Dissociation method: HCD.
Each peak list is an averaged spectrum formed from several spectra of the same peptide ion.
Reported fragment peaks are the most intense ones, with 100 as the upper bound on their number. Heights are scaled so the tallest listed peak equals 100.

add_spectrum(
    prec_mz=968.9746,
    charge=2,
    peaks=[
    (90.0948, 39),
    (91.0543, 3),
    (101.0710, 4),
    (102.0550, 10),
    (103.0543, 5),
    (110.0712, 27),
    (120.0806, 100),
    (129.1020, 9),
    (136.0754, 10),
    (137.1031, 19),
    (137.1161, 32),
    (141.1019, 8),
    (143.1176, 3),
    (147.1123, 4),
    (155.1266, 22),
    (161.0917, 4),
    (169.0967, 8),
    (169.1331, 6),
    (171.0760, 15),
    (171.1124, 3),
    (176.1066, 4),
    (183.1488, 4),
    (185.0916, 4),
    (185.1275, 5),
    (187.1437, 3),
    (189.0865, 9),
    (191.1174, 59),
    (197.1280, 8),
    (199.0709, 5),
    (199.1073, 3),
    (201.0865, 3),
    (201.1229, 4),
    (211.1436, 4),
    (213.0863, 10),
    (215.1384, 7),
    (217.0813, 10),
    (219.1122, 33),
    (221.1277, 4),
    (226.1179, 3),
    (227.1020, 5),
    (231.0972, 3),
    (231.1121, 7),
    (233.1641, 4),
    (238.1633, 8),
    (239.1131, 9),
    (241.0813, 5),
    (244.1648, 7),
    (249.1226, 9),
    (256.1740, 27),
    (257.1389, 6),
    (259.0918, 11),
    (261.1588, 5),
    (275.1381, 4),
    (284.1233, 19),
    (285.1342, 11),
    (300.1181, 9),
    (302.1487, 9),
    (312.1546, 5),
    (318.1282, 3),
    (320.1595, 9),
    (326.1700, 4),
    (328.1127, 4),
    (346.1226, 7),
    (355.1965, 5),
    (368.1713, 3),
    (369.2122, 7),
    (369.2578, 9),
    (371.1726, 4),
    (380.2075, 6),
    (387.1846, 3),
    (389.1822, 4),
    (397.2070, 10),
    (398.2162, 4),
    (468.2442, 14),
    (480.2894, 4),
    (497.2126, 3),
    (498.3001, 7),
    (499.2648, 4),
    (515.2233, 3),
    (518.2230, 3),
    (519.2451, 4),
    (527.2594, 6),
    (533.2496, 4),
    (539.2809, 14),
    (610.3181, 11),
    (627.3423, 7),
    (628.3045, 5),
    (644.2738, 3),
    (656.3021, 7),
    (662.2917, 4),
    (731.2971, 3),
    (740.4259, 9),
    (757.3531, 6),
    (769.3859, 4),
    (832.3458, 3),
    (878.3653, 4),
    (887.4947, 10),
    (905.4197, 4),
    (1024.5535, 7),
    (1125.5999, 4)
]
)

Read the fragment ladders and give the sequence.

The neutral mass of the precursor (m/z 968.9746, 2+) is 1935.935 Da.

y series, reading in from the C-terminus, initial value water plus a proton (19.018):
y1 155.1266: +136.1088 = K(+8.01)
y2 256.1740: +101.0474 = T
y3 369.2578: +113.0838 = L/I
y4 498.3001: +129.0423 = E
y5 627.3423: +129.0422 = E
y6 740.4259: +113.0836 = L/I
y7 887.4947: +147.0688 = F
y8 1024.5535: +137.0588 = H
y9 1125.5999: +101.0464 = T
Step from the final y ion to the whole peptide (MH+): 811.34 = a gap, left open

Series: b; read from: N-terminus; start: a proton (1.007):
b2 219.1122: +218.1049 = tentatively A + F, order unknown
b3 320.1595: +101.0473 = T

The complement of y 1125.5999 lies 492.19 from b 320.1595: a gap, left open

Sequence with mass gaps: (218.1049 Da)T(492.19 Da)THFLEELTK(+8.01). L stands for leucine or isoleucine, which have the same mass.

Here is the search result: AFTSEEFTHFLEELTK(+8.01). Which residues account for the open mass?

- AF: calculated 218.106, observed 218.1049
- SEEF: calculated 492.186, observed 492.19
Peptide mass: 1935.935 Da (calculated).

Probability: 0.99
Peaks accounted for: 120.0806 [imm F]; 191.1174 [a2]; 219.1122 [b2]; 137.1161 [y1-H2O]; 110.0712 [imm H]; 256.1740 [y2]; 155.1266 [y1]; 171.0760 [int TS-H2O]; 259.0918 [int EE]; 285.1342 [int HF]; 610.3181 [y5-NH3]; 102.0550 [imm E]; 217.0813 [int SE]; 887.4947 [y7]; 249.1226 [int FT]; 239.1131 [int TH]; 189.0865 [int TS]; 300.1181 [int TSE-H2O]; 369.2578 [y3]; 302.1487 [b3-H2O]; 740.4259 [y6]; 320.1595 [b3]; 238.1633 [y2-H2O]; 197.1280 [int LT-H2O]; 498.3001 [y4]; 1024.5535 [y8]; 215.1384 [int LT]; 231.1121 [int FT-H2O]; 627.3423 [y5]; 346.1226 [int SEE]; 257.1389 [int HF-CO]; 527.2594 [int HFLE]; 241.0813 [int EE-H2O]; 261.1588 [int FL]; 199.0709 [int SE-H2O]; 1125.5999 [y9]; 233.1641 [int FL-CO]; 328.1127 [int SEE-H2O]; 389.1822 [b4-H2O]; 533.2496 [int FTHF]; 480.2894 [y4-H2O]; 398.2162 [int HFL]; 161.0917 [int TS-CO]; 221.1277 [int FT-CO]; 499.2648 [int THFL]; 519.2451 [int FLEE]; 187.1437 [int LT-CO]; 515.2233 [int EFTH]; 231.0972 [int EE-CO]; 318.1282 [int TSE]; 518.2230 [b5-H2O]